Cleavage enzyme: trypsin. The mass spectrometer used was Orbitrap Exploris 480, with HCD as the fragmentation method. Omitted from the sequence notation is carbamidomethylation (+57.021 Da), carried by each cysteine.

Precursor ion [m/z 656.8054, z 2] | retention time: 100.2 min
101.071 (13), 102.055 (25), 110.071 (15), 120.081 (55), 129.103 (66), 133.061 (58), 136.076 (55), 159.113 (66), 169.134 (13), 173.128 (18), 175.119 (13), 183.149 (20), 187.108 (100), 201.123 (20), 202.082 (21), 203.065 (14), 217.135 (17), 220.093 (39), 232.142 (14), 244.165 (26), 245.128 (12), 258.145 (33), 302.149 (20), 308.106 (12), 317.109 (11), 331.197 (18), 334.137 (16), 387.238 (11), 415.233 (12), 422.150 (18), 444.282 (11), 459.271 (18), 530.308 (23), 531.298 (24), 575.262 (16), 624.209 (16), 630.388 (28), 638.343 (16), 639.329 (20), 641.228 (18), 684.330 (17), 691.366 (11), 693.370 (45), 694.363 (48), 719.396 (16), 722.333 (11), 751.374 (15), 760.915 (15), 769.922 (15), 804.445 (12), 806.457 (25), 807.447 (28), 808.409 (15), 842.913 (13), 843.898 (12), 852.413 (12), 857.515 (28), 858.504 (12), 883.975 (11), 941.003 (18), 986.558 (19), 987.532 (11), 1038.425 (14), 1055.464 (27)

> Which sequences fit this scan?
SVAPFGLCFNSN - very high, 99%

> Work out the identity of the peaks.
{"y1": 133.061, "y2": 220.093, "y3": 334.137, "y5": 641.228, "y9": 1055.464, "b2": 187.108, "b3": 258.145, "y2-H2O": 202.082, "y2-NH3": 203.065, "y3-NH3": 317.109, "y5-NH3": 624.209, "y9-NH3": 1038.425, "a2": 159.113, "int PFG": 302.149, "int VAPF": 415.233, "int CFN": 422.150, "int PFGLC": 575.262, "int PFGLCF": 722.333, "immonium F": 120.081}

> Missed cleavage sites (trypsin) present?
None present.

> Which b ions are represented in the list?
b2 and b3.

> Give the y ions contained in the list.
y1, y2, y3, y5 and y9.

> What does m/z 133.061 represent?
The identity of the m/z 133.061 peak is y1: the last residue (N), charge 1+.